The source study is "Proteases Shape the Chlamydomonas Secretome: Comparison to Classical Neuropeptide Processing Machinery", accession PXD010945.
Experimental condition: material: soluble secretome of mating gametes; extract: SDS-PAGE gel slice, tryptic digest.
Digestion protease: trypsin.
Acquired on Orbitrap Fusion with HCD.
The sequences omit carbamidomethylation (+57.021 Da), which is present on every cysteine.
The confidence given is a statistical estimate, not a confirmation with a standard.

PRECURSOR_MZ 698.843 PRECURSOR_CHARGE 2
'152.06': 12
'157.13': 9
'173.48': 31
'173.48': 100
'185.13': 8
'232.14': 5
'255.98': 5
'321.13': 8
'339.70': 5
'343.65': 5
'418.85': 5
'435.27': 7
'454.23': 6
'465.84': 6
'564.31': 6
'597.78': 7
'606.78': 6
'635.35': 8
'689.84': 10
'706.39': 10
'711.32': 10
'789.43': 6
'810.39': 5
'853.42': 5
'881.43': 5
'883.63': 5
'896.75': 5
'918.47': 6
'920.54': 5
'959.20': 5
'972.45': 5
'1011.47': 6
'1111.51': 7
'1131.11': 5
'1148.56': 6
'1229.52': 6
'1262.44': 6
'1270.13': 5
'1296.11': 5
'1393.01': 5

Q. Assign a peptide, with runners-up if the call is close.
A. LATEEM[Oxidation]AAEFIR
Chance of being right: 0.99

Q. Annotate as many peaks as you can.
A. 435.27 (y3 +FIR), 564.31 (y4 +E), 635.35 (y5 +A), 706.39 (y6 +A), 853.42 (y7 +M[Oxidation]), 1111.51 (y9 +EE), 606.78 (y10(2+) +T), 185.13 (b2 +LA), 789.43 (y7-64), 918.47 (y8-64), 1148.56 (y10-64), 597.78 (y10-18(2+)), 157.13 (a2), 689.84 (p-18(2+))

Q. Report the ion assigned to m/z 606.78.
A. The ion y10(2+) accounts for m/z 606.78: the last 10 residues (TEEMAAEFIR), charge 2+.

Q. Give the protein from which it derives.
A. peptidylprolyl isomerase (CHLRE_01g001750v5, A8JD56), residues 437 to 448.